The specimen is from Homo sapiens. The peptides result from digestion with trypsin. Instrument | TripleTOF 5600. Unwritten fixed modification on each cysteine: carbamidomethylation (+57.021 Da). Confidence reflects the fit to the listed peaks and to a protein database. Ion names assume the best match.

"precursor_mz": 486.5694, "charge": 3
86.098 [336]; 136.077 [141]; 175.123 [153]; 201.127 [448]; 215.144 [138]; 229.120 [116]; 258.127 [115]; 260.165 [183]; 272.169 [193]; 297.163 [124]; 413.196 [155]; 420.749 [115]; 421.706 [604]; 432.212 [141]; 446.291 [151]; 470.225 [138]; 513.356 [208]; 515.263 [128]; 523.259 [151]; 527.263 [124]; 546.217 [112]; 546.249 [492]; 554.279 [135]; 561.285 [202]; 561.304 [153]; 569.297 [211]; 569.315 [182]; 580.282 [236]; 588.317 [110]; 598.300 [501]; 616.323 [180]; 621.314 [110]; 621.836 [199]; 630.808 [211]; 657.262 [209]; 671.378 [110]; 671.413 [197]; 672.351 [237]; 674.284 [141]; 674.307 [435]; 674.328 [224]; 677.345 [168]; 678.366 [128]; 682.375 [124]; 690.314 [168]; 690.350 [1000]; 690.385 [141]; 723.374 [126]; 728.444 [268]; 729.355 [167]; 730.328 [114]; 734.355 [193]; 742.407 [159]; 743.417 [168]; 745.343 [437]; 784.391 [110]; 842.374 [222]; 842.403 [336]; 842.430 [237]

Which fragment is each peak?
y7²⁺ at 421.706 | b6-H2O at 598.300 | y4 at 546.249 | y6 at 745.343 | y5 at 674.307 | immonium L/I at 86.098 | y7 at 842.403 | y2 at 272.169 | prec²⁺ at 729.355 | b5 at 515.263 | b2 at 258.127 | b8 at 784.391

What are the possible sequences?
WASGLTPAQNCPR - 0.99

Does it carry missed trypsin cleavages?
Zero missed sites.

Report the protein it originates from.
Tapasin (TAPBP, O15533), residues 105 to 117.

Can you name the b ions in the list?
b2, b5 and b8.

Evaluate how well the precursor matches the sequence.
Calc. m/z 486.5700, error -1.2 ppm.